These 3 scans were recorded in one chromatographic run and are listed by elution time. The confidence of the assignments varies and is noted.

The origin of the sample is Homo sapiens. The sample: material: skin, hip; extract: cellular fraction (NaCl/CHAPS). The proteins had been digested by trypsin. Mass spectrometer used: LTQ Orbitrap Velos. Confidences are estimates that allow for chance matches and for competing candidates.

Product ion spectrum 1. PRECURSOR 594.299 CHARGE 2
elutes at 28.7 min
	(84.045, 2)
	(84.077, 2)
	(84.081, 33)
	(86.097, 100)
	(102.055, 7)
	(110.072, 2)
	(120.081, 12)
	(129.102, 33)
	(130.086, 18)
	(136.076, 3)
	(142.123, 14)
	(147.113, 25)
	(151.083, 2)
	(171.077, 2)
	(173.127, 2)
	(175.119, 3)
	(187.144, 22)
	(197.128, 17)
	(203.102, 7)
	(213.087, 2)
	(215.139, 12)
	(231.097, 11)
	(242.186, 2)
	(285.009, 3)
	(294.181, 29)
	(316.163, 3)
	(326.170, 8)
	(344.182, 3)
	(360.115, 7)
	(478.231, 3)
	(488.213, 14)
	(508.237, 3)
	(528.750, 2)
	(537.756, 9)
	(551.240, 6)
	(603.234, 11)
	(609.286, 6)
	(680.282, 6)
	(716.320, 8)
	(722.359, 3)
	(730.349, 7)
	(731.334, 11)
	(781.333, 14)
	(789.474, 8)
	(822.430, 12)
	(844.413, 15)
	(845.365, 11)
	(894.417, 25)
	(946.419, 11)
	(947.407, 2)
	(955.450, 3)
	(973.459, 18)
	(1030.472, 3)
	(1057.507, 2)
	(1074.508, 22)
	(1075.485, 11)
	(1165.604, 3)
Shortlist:
#1 ITEIKDGDFK, carrying a sodium ion in place of a proton (+21.982 Da) at an undetermined site (90%)
Marked peaks:
84.045 E-H2O immonium
84.081 K-NH3 immonium
86.097 L/I immonium
102.055 E immonium
120.081 F immonium
129.102 y1-H2O
130.086 y1-NH3
147.113 y1
187.144 a2
197.128 b2-H2O
203.102 int. TE-CO
213.087 int. TE-H2O
215.139 b2
231.097 int. TE
242.186 int. IK
294.181 y2
326.170 b3-H2O
344.182 b3
478.231 y8-H2O 2+
488.213 y4
528.750 y9-H2O 2+
537.756 y9 2+
603.234 y5
731.334 y6
844.413 y7
894.417 b8
955.450 y8-H2O
973.459 y8
1074.508 y9

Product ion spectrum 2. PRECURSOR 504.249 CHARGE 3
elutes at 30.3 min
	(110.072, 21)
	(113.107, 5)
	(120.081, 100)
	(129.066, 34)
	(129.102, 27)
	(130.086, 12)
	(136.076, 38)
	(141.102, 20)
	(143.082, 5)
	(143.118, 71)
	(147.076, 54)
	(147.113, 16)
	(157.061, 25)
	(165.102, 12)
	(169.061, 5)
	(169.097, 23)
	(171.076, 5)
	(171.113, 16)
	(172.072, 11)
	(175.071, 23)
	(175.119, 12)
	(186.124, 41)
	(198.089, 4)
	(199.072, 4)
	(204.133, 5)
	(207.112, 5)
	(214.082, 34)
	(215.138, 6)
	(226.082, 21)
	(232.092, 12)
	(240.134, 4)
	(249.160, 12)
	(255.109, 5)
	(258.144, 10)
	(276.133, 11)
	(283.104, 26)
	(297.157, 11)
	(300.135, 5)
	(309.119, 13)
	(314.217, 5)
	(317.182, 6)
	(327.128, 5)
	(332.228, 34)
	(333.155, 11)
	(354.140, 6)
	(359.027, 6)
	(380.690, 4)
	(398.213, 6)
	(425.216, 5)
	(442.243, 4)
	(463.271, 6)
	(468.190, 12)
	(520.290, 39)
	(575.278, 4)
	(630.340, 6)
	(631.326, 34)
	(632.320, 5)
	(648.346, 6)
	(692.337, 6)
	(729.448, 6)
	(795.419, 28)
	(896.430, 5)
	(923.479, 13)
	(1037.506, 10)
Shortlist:
#1 SSGIENGAFQGMK(cam)K (75%)
Marked peaks:
120.081 F immonium
129.066 int. GA
129.102 y1-H2O
130.086 y1-NH3
143.118 int. GI-CO
147.076 a2
147.113 y1
157.061 b2-H2O
171.113 int. GI
172.072 int. NG
175.071 b2
214.082 b3-H2O
232.092 b3
240.134 int. SGI-H2O
258.144 int. SGI
276.133 int. FQ
314.217 y2-H2O
332.228 y2
333.155 int. FQG
398.213 y6 2+
425.216 y7-NH3 2+
463.271 y3
520.290 y4
575.278 y10-NH3 2+
631.326 y5-NH3
648.346 y5
795.419 y6
923.479 y8
1037.506 y9

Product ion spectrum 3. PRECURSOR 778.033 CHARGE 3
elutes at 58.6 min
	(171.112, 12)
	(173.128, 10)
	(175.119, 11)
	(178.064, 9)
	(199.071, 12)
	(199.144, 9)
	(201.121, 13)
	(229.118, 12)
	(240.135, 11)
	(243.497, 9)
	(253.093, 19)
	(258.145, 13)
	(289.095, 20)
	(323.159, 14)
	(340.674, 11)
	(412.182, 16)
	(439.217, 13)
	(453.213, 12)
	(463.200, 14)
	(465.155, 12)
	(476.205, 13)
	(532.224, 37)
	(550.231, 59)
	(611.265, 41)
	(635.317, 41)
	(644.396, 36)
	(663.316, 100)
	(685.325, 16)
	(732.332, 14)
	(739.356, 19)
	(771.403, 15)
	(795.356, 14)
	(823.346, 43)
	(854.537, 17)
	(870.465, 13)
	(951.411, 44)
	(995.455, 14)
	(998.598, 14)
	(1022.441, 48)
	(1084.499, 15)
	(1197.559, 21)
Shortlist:
#1 M(ox)YGIS(-h2o)LC(cam)QAILDETKGDYEK (65%)
Marked peaks:
171.112 int. GI
201.121 int. LD-CO
229.118 int. LD
240.135 int. GIS(-h2o)
258.145 y2-H2O
289.095 int. C(cam)Q
439.217 y3
463.200 b4-H2O
532.224 b5-H2O
550.231 b5
611.265 y5
635.317 a6
663.316 b6
739.356 y6
795.356 a7
823.346 b7
951.411 b8
1022.441 b9
1197.559 y10